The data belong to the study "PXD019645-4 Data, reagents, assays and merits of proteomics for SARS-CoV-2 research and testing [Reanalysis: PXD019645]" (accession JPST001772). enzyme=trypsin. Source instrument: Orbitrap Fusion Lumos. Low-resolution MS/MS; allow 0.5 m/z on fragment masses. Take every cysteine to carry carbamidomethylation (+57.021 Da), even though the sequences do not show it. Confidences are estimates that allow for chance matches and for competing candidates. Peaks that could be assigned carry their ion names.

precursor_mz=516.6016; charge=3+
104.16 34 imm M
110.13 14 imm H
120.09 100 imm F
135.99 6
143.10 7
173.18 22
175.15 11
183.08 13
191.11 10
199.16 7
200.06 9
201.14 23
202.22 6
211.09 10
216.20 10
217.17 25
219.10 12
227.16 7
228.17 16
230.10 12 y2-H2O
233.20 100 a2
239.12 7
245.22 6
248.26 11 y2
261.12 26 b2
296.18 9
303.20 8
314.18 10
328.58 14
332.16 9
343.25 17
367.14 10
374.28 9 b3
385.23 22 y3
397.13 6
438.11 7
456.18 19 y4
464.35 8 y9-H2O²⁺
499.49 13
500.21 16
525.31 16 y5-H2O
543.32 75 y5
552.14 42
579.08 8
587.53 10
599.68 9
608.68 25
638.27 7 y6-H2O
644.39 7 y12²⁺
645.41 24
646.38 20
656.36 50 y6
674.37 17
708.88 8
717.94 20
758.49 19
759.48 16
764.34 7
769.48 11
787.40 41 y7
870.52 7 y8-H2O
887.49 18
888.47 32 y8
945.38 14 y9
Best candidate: FILNDGTMLSAHTK (0.99)
Modifications: none
Matched intensity: 51%
Bonds covered: 10 of 13
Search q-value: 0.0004
Precursor neutral mass: 1546.783 Da